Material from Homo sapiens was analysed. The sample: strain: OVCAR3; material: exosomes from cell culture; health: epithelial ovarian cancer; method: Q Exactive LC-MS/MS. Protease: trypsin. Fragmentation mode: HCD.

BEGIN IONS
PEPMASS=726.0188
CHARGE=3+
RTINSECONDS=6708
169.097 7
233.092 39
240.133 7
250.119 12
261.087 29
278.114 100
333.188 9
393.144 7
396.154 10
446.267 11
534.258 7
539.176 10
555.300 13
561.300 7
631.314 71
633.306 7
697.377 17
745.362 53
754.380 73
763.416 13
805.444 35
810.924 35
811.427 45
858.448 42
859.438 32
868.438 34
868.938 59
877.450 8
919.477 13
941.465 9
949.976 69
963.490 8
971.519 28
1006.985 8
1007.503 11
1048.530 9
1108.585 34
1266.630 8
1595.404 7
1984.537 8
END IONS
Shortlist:
#1 YNYDLN[+0.9840]GNLHLLNPSNSAR	highly likely
#2 YNYDLNGN[+0.9840]LHLLNPSNSAR	less likely
Too few site-determining ions to place the modification firmly.
Modifications: deamidation on N6 | Monoisotopic mass: 2175.0345 Da | Error: +0.0 ppm | Share of listed intensity explained: 76% | Bond coverage: 12 of 18 | Organism: Homo sapiens | Observed mass: 2175.035 Da | Residues the ladder does not order: N6-L9, S15-N16, S17-R19
Annotation, taking the likeliest candidate: 250.119 a(2); 261.087 b(2)-NH3; 278.114 b(2); 333.188 y(3); 534.258 y(5); 539.176 b(4)-NH3; 631.314 y(6); 745.362 y(7); 754.380 y(14)(2+); 810.924 y(15)(2+); 811.427 y(15)(2+) iso1; 858.448 y(8); 859.438 y(16)-H2O(2+); 868.438 y(16)(2+); 868.938 y(16)(2+) iso1; 941.465 y(17)-NH3(2+); 949.976 y(17)(2+); 971.519 y(9); 1006.985 y(18)(2+); 1108.585 y(10)